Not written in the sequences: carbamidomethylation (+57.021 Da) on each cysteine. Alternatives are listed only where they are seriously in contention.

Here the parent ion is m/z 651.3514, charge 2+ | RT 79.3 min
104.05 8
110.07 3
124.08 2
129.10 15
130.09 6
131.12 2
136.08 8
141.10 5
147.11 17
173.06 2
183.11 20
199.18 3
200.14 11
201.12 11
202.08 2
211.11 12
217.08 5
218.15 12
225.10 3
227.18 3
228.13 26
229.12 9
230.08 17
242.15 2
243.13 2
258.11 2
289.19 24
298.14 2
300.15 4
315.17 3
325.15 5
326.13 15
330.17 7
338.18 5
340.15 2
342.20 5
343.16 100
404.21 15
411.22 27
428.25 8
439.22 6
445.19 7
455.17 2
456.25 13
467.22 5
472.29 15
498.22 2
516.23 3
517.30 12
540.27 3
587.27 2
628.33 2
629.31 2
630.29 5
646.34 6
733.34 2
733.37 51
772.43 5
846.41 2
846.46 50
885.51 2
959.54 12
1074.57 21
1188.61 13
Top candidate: INDLLSELDAAK [0.99]
Elemental formula: C56H96N14O21
Mass error: +0.6 ppm
Explained intensity: 79%
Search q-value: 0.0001
Identified fragments: 129.10 y1-H2O | 130.09 y1-NH3 | 147.11 y1 | 199.18 int LL-CO | 200.14 a2 | 201.12 y2-NH3 | 202.08 int ND-CO | 211.11 b2-NH3 | 217.08 int SE | 218.15 y2 | 227.18 int LL | 228.13 b2 | 229.12 int DL | 230.08 int ND | 243.13 int EL | 258.11 int DAA | 289.19 y3 | 300.15 int LDA | 315.17 a3 | 325.15 b3-H2O | 326.13 b3-NH3 | 330.17 int LSE | 342.20 int DLL | 343.16 b3 | 404.21 y4 | 428.25 a4 | 439.22 b4-NH3 | 445.19 int SELD | 456.25 b4 | 517.30 y5 | 628.33 y6-H2O | 629.31 y6-NH3 | 646.34 y6 | 733.37 y7 | 846.46 y8 | 959.54 y9 | 1074.57 y10 | 1188.61 y11

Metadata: For digestion, trypsin was used. The mass spectrometer was Q Exactive.